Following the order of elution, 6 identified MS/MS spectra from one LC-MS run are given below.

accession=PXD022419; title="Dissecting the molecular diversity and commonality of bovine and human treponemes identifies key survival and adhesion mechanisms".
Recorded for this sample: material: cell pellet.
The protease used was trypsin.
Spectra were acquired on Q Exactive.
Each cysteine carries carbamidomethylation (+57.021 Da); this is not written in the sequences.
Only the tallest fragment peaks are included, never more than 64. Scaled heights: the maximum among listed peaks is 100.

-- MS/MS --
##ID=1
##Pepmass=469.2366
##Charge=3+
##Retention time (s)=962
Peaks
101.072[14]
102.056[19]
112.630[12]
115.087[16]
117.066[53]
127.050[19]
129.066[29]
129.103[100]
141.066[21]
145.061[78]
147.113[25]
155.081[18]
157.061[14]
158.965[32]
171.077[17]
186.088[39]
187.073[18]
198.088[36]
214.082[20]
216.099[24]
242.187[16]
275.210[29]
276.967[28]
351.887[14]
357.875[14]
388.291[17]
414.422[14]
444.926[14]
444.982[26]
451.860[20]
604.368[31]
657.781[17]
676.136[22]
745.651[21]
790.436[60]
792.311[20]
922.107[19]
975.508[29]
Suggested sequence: GSSGAAGGAGESEIKK, 90%
Calculated mass: 1404.6845 Da
Mass error: +2.5 ppm
Bond coverage: 7 of 15
Measured neutral mass: 1404.688 Da
Assignments:
y1: 147.113
y2: 275.210
y3: 388.291
y5: 604.368
y7: 790.436
y10: 975.508
b2: 145.061
y1-H2O: 129.103
b2-H2O: 127.050
b3-H2O: 214.082
a2: 117.066
int(AGG): 186.088
int(SGA-H2O): 198.088
int(SGA): 216.099
E immonium: 102.056

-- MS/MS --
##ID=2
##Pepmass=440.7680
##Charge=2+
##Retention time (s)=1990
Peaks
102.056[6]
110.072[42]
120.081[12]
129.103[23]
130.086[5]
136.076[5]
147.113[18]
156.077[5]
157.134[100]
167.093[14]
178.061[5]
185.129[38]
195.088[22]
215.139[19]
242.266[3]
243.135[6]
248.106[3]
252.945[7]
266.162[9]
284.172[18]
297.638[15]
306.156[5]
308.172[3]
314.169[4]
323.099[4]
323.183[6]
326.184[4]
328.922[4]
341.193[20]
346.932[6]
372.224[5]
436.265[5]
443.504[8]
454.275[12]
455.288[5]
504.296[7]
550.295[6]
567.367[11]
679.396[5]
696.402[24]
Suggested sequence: ALELLGHK, 99%
Calculated mass: 879.5178 Da
Mass error: +4.1 ppm
Bond coverage: 6 of 7
Measured neutral mass: 879.521 Da
Assignments:
y1: 147.113
y2: 284.172
y3: 341.193
y4: 454.275
y5: 567.367
y6: 696.402
b2: 185.129
b3: 314.169
y1-H2O: 129.103
y1-NH3: 130.086
y2-H2O: 266.162
y3-H2O: 323.183
y4-H2O: 436.265
a2: 157.134
int(GH-CO): 167.093
int(GH): 195.088
int(LE-CO): 215.139
int(LE): 243.135
int(LGH): 308.172
E immonium: 102.056
H immonium: 110.072

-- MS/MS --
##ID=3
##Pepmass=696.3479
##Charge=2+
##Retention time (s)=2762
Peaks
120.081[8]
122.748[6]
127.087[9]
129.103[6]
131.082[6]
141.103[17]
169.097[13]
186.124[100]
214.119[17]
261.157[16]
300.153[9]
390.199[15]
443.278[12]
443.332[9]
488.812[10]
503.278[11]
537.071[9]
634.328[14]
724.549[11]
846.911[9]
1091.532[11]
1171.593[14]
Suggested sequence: NVSAASVEMLEGGK, 90%
Calculated mass: 1390.6762 Da
Mass error: +3.6 ppm
Bond coverage: 6 of 13
Measured neutral mass: 1390.681 Da
Assignments:
y3: 261.157
y4: 390.199
y5: 503.278
y6: 634.328
y11: 1091.532
b2: 214.119
y1-H2O: 129.103
a2: 186.124
int(LEG): 300.153

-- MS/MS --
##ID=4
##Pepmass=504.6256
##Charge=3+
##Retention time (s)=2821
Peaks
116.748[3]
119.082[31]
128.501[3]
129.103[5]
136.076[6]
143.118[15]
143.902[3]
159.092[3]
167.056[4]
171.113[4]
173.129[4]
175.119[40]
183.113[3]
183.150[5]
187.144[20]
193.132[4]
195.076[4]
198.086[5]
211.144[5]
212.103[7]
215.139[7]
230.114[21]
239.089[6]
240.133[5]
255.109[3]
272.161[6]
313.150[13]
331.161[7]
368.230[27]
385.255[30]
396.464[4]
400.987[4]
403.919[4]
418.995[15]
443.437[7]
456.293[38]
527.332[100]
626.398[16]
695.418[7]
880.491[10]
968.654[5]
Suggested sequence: TQTIGIGGGTVAAPLR, 90%
Calculated mass: 1510.8467 Da
Mass error: +5.4 ppm
Bond coverage: 7 of 15
Measured neutral mass: 1510.855 Da
Assignments:
y1: 175.119
y3: 385.255
y3²⁺: 193.132
y4: 456.293
y5: 527.332
y6: 626.398
b2: 230.114
b3: 331.161
y3-NH3: 368.230
b2-H2O: 212.103
b3-H2O: 313.150
int(IG-CO): 143.118
int(IG): 171.113
int(PL-CO): 183.150
int(TI-CO): 187.144
int(PL): 211.144
int(TI): 215.139
int(AAP): 240.133
int(TIG): 272.161

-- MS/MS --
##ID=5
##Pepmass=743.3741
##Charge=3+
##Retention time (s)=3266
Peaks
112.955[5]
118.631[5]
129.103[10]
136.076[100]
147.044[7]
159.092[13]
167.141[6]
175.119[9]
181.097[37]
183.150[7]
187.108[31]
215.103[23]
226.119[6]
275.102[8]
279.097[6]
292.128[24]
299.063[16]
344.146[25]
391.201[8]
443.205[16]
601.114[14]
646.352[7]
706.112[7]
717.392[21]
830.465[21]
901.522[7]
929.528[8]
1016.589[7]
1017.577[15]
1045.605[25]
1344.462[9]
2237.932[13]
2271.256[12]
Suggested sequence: YQVYDWDNKSVLASGVVER, 90%
Calculated mass: 2227.0909 Da
Mass error: +4.3 ppm
Bond coverage: 8 of 18
Measured neutral mass: 2227.100 Da
Assignments:
y1: 175.119
y6: 646.352
y7: 717.392
y8: 830.465
y9: 929.528
y10: 1016.589
b2: 292.128
b3: 391.201
b2-NH3: 275.102
int(SV): 187.108
int(YD): 279.097
Y immonium: 136.076
W immonium: 159.092

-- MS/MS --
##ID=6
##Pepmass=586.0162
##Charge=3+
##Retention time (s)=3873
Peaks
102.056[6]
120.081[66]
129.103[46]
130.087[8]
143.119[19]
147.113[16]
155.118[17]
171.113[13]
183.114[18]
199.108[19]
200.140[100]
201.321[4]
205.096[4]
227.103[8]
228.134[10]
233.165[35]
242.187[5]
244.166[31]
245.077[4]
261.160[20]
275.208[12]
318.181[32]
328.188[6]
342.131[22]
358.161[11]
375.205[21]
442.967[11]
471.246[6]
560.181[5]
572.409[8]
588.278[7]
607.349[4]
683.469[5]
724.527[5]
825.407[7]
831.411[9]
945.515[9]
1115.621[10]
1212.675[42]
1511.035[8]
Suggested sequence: IFGILPEDEAVALIKK, 90%
Calculated mass: 1755.0182 Da
Mass error: +4.9 ppm
Bond coverage: 7 of 15
Measured neutral mass: 1755.027 Da
Assignments:
y1: 147.113
y2: 275.208
y5: 572.409
y10: 1115.621
y11: 1212.675
b2: 261.160
b3: 318.181
y1-H2O: 129.103
y1-NH3: 130.087
a2: 233.165
int(PED): 342.131
E immonium: 102.056
F immonium: 120.081